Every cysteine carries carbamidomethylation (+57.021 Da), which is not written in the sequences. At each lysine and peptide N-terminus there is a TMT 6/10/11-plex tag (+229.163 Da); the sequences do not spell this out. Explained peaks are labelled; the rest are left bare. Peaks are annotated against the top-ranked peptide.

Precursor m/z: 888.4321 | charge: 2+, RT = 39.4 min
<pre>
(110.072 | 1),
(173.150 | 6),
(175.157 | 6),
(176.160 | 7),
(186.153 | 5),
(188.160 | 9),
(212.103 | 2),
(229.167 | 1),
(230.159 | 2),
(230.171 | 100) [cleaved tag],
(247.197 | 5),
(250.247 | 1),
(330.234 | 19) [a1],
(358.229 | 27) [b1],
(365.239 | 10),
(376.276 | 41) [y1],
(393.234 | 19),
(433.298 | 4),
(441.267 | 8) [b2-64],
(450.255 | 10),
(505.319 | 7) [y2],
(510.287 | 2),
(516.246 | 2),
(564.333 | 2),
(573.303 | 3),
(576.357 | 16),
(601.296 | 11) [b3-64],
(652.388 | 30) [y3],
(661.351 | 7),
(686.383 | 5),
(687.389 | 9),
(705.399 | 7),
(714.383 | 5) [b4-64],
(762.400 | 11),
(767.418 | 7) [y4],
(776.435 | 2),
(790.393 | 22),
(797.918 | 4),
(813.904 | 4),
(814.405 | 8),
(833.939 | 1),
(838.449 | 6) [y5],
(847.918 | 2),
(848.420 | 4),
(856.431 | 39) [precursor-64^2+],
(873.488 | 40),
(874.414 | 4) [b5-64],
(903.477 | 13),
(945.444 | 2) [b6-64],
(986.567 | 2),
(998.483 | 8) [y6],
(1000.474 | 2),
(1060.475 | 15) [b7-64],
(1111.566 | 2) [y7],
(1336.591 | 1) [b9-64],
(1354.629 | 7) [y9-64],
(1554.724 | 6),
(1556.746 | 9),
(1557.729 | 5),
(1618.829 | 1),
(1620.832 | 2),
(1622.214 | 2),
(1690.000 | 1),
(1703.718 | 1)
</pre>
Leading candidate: QM(ox)CICADFEK [0.99]
Calculated monoisotopic mass: 1774.8458 Da
Precursor error: +2.2 ppm
Backbone bonds with an ion: 8 of 9
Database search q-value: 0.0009
From protein: Aspartate--tRNA ligase, cytoplasmic (Dars1, Q922B2)
Location: 255-264

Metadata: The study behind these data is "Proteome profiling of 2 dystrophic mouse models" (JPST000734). Organism(s): Mus musculus. Experimental condition: strain: C57BL/6 background; material: tibialis anterior muscle; health: mixed: healthy and Duchenne muscular dystrophy models; multiplexed genotypes: wild type, mdx, mdx52 (3 mice each); fraction: IEF fraction 49. Protease used: trypsin. The instrument in this experiment was Q Exactive; ions were fragmented by HCD.